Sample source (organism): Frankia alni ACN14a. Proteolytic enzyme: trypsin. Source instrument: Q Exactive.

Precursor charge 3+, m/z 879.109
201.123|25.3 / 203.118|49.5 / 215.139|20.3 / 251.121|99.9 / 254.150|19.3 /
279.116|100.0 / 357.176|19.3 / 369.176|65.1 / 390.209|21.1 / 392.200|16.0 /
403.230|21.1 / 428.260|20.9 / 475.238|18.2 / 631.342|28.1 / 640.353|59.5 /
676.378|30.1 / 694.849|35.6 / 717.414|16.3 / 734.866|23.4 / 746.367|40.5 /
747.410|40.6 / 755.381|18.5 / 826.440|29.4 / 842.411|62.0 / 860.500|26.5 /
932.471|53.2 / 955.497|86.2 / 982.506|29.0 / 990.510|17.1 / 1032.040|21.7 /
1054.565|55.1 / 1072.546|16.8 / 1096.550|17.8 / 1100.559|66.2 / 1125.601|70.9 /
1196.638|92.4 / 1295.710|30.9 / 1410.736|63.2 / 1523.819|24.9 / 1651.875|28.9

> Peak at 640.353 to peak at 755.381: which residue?
The residue matching the gap of 115.028 is aspartate (D), residue mass 115.027.

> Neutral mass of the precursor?
First m/z − 1.00728, then × 3: 2634.305 Da.

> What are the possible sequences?
  FMLTYGDGVGAIDVAAVLSDHLASGR [0.99]

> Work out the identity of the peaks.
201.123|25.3 internal LS / 203.118|49.5 none / 215.139|20.3 internal LT / 251.121|99.9 a2 / 254.150|19.3 none /
279.116|100.0 b2 / 357.176|19.3 internal GAID / 369.176|65.1 none / 390.209|21.1 y4 / 392.200|16.0 b3 /
403.230|21.1 none / 428.260|20.9 none / 475.238|18.2 b4-H2O / 631.342|28.1 none / 640.353|59.5 y6 /
676.378|30.1 none / 694.849|35.6 none / 717.414|16.3 none / 734.866|23.4 none / 746.367|40.5 none /
747.410|40.6 none / 755.381|18.5 y7 / 826.440|29.4 y17++ / 842.411|62.0 y8 / 860.500|26.5 none /
932.471|53.2 none / 955.497|86.2 y9 / 982.506|29.0 none / 990.510|17.1 y21++ / 1032.040|21.7 none /
1054.565|55.1 y10 / 1072.546|16.8 none / 1096.550|17.8 none / 1100.559|66.2 none / 1125.601|70.9 y11 /
1196.638|92.4 y12 / 1295.710|30.9 y13 / 1410.736|63.2 y14 / 1523.819|24.9 y15 / 1651.875|28.9 y17

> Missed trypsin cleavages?
It has none.

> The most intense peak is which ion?
mz=279.116; ion=b2; description=the first 2 residues (FM), charge 1+

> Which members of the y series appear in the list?
y4, y6, y7, y8, y9, y10, y11, y12, y13, y14, y15, y17 and y21.